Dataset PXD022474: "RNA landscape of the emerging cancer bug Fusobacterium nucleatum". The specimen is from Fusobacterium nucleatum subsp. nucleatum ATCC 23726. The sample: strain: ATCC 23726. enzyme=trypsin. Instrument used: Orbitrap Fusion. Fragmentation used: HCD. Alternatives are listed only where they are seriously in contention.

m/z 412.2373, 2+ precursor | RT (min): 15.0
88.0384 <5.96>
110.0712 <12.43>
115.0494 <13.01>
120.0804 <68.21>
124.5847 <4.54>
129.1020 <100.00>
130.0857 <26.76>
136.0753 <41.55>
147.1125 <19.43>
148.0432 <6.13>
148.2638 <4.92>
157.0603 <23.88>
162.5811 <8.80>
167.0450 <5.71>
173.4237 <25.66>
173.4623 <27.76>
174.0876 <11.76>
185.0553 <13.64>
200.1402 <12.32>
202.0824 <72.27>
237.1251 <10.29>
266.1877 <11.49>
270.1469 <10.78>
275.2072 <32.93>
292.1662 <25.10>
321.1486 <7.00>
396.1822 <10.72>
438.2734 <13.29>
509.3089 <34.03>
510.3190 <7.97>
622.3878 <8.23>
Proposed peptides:
- SNIAYKK [99%]
Modifications: none | Chemical formula: C37H62N10O11 | Cleavages seen: 5 of 6 | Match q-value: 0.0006 | From protein: TolC family protein (HMPREF0397_1344, D5RDQ9) | Residues: 381-387 | Organism: Fusobacterium nucleatum | Neutral mass: 822.460 Da
Annotated peaks: 129.1020 (y(1)-H2O) | 202.0824 (b(2)) | 136.0753 (immonium Y) | 509.3089 (y(4)) | 275.2072 (y(2)) | 130.0857 (y(1)-NH3) | 292.1662 (YK internal) | 147.1125 (y(1)) | 185.0553 (b(2)-NH3) | 438.2734 (y(3)) | 174.0876 (a(2)) | 622.3878 (y(5))